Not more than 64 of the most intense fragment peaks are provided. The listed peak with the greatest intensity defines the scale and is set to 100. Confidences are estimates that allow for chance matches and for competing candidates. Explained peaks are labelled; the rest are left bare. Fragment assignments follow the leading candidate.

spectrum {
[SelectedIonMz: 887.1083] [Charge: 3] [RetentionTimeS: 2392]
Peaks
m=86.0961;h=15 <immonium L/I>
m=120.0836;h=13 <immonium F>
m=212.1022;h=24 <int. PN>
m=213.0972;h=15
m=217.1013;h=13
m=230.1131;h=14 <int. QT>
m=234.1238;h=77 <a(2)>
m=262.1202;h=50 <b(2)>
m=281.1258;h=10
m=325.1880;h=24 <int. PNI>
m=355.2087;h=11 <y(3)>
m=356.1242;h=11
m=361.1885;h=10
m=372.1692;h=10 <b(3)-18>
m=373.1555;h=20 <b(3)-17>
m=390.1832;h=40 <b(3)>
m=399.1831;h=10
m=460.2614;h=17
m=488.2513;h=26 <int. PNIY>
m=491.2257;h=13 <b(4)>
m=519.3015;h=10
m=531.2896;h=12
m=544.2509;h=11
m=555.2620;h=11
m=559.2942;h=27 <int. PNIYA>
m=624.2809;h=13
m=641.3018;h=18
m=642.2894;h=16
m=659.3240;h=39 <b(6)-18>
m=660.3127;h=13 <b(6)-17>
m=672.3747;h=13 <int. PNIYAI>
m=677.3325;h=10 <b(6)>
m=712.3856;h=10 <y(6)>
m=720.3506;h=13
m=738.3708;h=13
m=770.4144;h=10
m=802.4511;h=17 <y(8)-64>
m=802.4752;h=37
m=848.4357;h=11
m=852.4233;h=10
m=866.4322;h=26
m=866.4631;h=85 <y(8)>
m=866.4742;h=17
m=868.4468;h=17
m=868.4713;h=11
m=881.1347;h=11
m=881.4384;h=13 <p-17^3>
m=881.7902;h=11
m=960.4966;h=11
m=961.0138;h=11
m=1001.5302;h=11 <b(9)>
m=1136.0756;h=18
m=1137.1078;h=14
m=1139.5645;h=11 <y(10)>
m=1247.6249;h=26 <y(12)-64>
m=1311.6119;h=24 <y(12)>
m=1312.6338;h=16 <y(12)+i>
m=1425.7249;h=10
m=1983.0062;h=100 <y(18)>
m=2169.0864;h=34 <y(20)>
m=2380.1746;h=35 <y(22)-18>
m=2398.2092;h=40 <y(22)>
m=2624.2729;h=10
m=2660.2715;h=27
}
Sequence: NFQTSVPNIYAIGDC(cam)IPGPM(ox)LAHK, probability 0.90
Elemental formula: C118H183N31O35S2
Mass error: +3.6 ppm
Intensity explained: 65%
Observed mass: 2658.303 Da
Order not fixed by the main ion series: N1-F2, S5-V6, P7-I9, Y10-I12, G13-D14, C15-I16, P17-G18, P19-L21, A22-K24

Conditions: In terms of species, the sample is from Schistosoma haematobium. First in-depth proteomic characterisation of Schistosoma haematobium extracts that interact with the host: adult excretory/secretory products, adult tegument, egg excretory/secretory products and soluble egg antigens. Adult ES, tegument and egg ES were fractionated by OFFGEL electrophoresis into 24 fractions per replicate, while soluble egg antigen samples were digested in solution; numbers of replicates differ between extracts. Conditions of this sample: run type: fraction series; strain: Egyptian strain; extract: OFFGEL fraction, trypsin digest; fraction: 14. Protein digestion was performed with trypsin. MS used: TripleTOF 5600.